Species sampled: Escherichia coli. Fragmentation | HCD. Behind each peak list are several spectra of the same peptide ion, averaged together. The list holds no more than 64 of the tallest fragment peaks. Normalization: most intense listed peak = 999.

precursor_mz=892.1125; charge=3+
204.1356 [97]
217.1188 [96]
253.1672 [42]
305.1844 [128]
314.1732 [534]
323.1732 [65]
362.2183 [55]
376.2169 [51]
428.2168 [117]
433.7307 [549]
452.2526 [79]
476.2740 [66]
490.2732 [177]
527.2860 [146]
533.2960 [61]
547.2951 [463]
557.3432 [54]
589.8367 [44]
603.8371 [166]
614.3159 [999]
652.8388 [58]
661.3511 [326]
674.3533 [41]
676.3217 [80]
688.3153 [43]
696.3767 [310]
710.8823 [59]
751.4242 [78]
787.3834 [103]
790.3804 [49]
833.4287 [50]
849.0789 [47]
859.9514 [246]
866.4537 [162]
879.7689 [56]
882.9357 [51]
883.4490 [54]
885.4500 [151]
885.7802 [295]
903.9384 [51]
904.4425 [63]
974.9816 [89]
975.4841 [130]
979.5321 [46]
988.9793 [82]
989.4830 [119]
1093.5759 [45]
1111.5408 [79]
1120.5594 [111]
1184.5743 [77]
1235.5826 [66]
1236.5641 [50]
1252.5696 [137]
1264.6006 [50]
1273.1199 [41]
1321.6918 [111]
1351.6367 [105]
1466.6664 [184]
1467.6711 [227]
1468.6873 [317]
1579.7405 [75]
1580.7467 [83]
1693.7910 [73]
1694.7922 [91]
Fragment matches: {"y2": 204.1356, "y3": 305.1844, "y4": 452.2526, "y6": 696.3767, "y7": 833.4287, "y13": 1468.6873, "b5": 557.3432, "b7": 751.4242, "b7(2+)": 376.2169, "b8": 866.4537, "b8(2+)": 433.7307, "b9": 979.5321, "b9(2+)": 490.2732, "b10": 1093.5759, "b10(2+)": 547.2951, "b11(2+)": 603.8371, "b12": 1321.6918, "b12(2+)": 661.3511, "b13(2+)": 710.8823, "y11-H2O": 1236.5641, "b2-NH3": 253.1672, "b12-NH3(2+)": 652.8388}
Match: IRSTVGHDLNLDVCSKCHPFFTGK (prob. 99%)
Monoisotopic mass: 2673.3156 Da; Intensity explained: 39%; Residues whose order the peaks leave open: I1-V5, G6-H7, C14-C17, P19-F20, G23-K24